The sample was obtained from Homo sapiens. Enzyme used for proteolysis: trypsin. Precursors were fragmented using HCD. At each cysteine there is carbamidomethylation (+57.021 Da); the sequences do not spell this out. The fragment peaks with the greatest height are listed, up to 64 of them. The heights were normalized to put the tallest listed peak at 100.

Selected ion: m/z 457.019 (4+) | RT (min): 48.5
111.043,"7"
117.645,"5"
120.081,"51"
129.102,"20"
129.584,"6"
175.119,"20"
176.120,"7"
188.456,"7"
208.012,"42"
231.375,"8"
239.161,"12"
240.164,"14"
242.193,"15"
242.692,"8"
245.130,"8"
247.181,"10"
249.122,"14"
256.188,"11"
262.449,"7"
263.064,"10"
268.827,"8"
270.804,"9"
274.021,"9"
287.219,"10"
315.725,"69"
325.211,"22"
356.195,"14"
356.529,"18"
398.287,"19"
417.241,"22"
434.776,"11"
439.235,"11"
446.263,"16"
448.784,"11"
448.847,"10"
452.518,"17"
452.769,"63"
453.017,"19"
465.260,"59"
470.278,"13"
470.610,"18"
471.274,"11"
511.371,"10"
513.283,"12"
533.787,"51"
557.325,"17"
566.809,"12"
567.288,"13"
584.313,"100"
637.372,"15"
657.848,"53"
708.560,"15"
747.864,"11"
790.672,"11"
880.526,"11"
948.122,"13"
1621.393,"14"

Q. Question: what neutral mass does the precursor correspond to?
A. 1824.047 Da [(m/z − 1.00728) × 4].

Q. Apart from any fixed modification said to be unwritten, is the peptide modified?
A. The answer is no.

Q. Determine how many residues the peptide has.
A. Its length is 14 residues.

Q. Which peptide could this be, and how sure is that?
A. RLKLFTHLRQDLER
Confidence: very high

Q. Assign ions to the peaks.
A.
  120.081 Imm-F
  175.119 y1
  242.193 a2
  247.181 b4-H2O++
  249.122 int FT
  256.188 b4++
  356.195 y8+++
  356.529 y8+++ M+1
  398.287 b3
  417.241 y3
  452.518 prec-H2O++++
  465.260 y7++
  470.278 b11+++
  470.610 b11+++ M+1
  511.371 b4
  533.787 y8++
  584.313 y9++
  657.848 y10++